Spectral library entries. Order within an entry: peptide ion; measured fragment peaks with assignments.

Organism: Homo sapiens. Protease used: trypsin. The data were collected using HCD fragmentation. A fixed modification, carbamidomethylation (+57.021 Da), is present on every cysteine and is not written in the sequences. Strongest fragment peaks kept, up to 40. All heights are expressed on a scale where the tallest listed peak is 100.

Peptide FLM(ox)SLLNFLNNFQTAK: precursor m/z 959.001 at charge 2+
120.081 | 100 (immonium F)
125.259 | 23
125.268 | 31
125.281 | 26
125.291 | 29
125.301 | 20
125.309 | 39
129.102 | 36 (y1-18)
136.075 | 24
147.112 | 26 (y1)
180.101 | 23
217.064 | 27 (M(ox)S-18 internal)
218.149 | 22 (y2)
233.164 | 69 (a2)
235.074 | 61 (M(ox)S internal)
261.159 | 63 (b2)
319.197 | 47 (y3)
330.147 | 31 (LM(ox)S-18 internal)
330.181 | 23
344.196 | 20 (b3-64)
348.158 | 45 (LM(ox)S internal)
376.154 | 22
408.194 | 53 (b3)
443.264 | 37
447.255 | 35 (y4)
476.257 | 22
477.216 | 53 (b4-18)
495.225 | 43 (b4)
580.315 | 30
590.296 | 28 (b5-18)
594.324 | 38 (y5)
708.365 | 41 (y6)
822.407 | 72 (y7)
935.493 | 77 (y8)
1082.561 | 56 (y9)
1179.582 | 22 (y10-17)
1196.604 | 96 (y10)
1309.688 | 89 (y11)
1422.771 | 19 (y12)
1509.801 | 29 (y13)
Match probability: 0.99